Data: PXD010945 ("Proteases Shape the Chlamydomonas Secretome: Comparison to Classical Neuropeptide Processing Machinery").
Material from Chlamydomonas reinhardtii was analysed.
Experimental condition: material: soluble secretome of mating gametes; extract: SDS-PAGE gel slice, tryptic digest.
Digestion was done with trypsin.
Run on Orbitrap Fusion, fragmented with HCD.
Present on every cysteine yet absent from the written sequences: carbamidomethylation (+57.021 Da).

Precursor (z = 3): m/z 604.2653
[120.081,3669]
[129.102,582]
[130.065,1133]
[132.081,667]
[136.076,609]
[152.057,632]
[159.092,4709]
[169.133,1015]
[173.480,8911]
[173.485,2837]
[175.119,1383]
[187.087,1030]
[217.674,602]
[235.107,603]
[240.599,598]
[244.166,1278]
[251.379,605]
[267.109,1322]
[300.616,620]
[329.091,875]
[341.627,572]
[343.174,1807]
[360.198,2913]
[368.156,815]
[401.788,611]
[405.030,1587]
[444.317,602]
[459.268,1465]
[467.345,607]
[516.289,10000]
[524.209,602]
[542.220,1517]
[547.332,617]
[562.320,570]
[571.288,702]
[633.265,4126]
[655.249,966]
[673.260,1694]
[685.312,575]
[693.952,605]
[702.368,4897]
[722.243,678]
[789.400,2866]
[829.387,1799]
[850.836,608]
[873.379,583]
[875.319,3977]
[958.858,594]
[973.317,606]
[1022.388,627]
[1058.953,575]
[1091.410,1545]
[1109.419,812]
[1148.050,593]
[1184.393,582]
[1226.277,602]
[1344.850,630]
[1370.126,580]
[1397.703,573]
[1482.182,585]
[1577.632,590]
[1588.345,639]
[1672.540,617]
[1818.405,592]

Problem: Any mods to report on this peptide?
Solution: No modification to report.

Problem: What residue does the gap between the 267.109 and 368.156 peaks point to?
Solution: For a gap of 101.047, the match is threonine (T), with residue mass 101.048.

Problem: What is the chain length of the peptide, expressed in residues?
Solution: It contains 16 residues.

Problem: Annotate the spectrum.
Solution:
- y1, 175.119
- y3, 360.198
- y4, 459.268
- y5, 516.289
- y6, 702.368
- y7, 789.400
- b2, 267.109
- b3, 368.156
- b5, 542.220
- b6, 673.260
- b8, 875.319
- b9, 1022.388
- b10, 1109.419
- y3-17, 343.174
- b5-18, 524.209
- b6-18, 655.249
- b10-18, 1091.410
- int(FS), 235.107
- immonium F, 120.081
- immonium W, 159.092

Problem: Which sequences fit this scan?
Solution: HETSSMSDFSWGVANR (firm)

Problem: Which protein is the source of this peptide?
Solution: Glutamine synthetase cytosolic isozyme (GLN1, Q42688), residues 324 to 339 (other genes whose proteins hold it: 1).

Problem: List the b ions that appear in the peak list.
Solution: b2, b3, b5, b6, b8, b9 and b10.